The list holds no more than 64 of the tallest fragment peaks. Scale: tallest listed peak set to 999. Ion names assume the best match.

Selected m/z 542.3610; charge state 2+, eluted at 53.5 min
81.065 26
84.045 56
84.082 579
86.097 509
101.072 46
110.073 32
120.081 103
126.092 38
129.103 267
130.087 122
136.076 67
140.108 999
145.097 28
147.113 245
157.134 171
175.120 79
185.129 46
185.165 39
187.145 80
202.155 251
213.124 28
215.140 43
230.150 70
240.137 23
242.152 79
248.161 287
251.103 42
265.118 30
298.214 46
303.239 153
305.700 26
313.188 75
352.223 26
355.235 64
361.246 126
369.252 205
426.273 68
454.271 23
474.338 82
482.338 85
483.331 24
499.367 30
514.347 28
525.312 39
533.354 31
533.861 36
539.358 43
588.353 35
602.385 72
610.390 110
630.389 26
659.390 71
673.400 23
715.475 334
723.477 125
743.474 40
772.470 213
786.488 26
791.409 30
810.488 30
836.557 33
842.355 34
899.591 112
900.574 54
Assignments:
84.045	immonium Q-NH3
84.082	immonium K-NH3
86.097	immonium L/I
101.072	immonium Q
129.103	y_1-H2O+
130.087	y_1-NH3+
147.113	y_1+
157.134	a_1+
185.129	b_1+
187.145	int LT-CO
215.140	int LT
230.150	y_2-H2O+
242.152	int LQ
248.161	y_2+
298.214	int K[Propionyl]L
305.700	b_4++
352.223	b_2-NH3+
355.235	int LQL
361.246	y_3+
369.252	b_2+
426.273	int K[Propionyl]LQ
474.338	y_4+
482.338	b_3+
533.354	p-H2O++
539.358	int K[Propionyl]LQL
602.385	y_5+
610.390	b_4+
715.475	y_6+
723.477	b_5+
836.557	b_6+
899.591	y_7+
Assignment: [Propionyl]-KK[Propionyl]LQLLTK (low); else K[Propionyl]K[Propionyl]LQLLTK (low)
Too few site-determining ions to place the modification firmly.
Protein match: Axin interactor, dorsalization-associated protein (AIDA, Q96BJ3)
Location: 285-292
Species: Homo sapiens

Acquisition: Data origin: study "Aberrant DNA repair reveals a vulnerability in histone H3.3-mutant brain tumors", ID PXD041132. Taxon: Homo sapiens. Experimental condition: strain: U2OS; material: cells (histone gel bands from total extract). For digestion, trypsin was used. Tandem mass spectra were obtained on Q Exactive HF by means of HCD fragmentation.